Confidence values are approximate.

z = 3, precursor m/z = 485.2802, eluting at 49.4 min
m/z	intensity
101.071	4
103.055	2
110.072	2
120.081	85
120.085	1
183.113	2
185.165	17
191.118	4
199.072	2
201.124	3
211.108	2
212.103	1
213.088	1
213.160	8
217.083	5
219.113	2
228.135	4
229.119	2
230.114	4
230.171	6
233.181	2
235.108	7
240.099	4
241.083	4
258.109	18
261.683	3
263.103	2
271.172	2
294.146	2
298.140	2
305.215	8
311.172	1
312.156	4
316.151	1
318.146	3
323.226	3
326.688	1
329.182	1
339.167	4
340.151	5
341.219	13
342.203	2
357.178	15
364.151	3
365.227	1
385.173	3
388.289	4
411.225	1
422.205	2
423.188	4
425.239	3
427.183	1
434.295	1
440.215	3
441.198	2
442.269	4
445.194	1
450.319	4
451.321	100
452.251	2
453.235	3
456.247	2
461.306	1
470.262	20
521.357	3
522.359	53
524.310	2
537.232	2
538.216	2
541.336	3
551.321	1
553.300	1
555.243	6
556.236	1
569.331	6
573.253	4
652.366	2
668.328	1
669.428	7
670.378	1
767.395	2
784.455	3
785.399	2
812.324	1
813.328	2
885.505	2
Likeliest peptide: LVQEVTDFAK(tmtpro)
Posterior probability: 99%
Mods: a TMTpro tag on K10
Molecular formula: C60[13C]7H109N13[15N]2O20
Theoretical neutral mass: 1452.8149 Da
Precursor error: +2.7 ppm
Intensity explained: 82%
Backbone bonds with an ion: 8 of 9
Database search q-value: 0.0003
Protein match: Albumin (Alb, P07724)
Taxon: Mus musculus
Neutral mass: 1452.819 Da
Assigned peaks: y1+ (451.321), y2+ (522.359), y2++ (261.683), y3+ (669.428), y4+ (784.455), y5+ (885.505), b2+ (213.160), b3+ (341.219), b4+ (470.262), b5+ (569.331), b6+ (670.378), b7+ (785.399), y1-NH3+ (434.295), b4-H2O+ (452.251), b4-NH3+ (453.235), b5-H2O+ (551.321), b6-H2O+ (652.366), b7-H2O+ (767.395), a2+ (185.165), a4+ (442.269), a5+ (541.336), internal VT-H2O (183.113), internal FA-CO (191.118), internal TD-H2O (199.072), internal VT (201.124), internal EV-H2O (211.108), internal TD (217.083), internal FA (219.113), internal VQ (228.135), internal EV (229.119), internal QE-CO (230.114), internal DF-CO (235.108), internal QE-H2O (240.099), internal QE (258.109), internal DF (263.103), internal VTD-H2O (298.140), internal VTD (316.151), internal VQE-H2O (339.167), internal VQE (357.178), internal TDF (364.151), internal EVTD (445.194), internal VQEV (456.247), imm(Q) (101.071), imm(F) (120.081), cleaved tag (305.215)

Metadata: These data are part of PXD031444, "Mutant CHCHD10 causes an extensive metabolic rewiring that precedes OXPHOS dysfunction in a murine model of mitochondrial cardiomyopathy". Species: Mus musculus. Conditions of this sample: material: heart. The proteins had been digested by trypsin. MS instrument: Orbitrap Fusion Lumos | fragmentation: HCD.